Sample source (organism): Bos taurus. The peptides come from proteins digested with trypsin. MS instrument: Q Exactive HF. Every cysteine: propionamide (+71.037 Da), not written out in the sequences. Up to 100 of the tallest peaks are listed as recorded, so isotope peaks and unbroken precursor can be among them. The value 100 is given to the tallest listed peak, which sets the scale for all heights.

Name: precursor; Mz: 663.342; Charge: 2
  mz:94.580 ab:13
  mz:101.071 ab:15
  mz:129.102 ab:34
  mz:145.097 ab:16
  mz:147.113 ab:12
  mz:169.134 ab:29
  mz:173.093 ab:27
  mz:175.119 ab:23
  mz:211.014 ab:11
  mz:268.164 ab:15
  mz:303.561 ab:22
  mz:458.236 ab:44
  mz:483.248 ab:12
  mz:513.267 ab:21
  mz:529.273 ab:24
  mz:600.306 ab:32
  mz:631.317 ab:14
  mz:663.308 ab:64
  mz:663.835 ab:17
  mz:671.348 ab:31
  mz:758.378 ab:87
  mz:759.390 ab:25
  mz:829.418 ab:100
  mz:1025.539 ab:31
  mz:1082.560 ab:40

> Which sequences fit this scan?
* TAAGPVASAAAPGER 0.99

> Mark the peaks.
y1 175.119
y4 458.236
y5 529.273
y6 600.306
y7 671.348
y8 758.378
y9 829.418
y11 1025.539
y11(2+) 513.267
y12 1082.560
b2 173.093
a2 145.097
internal-PVA 268.164

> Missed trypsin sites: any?
No missed sites.

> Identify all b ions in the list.
b2.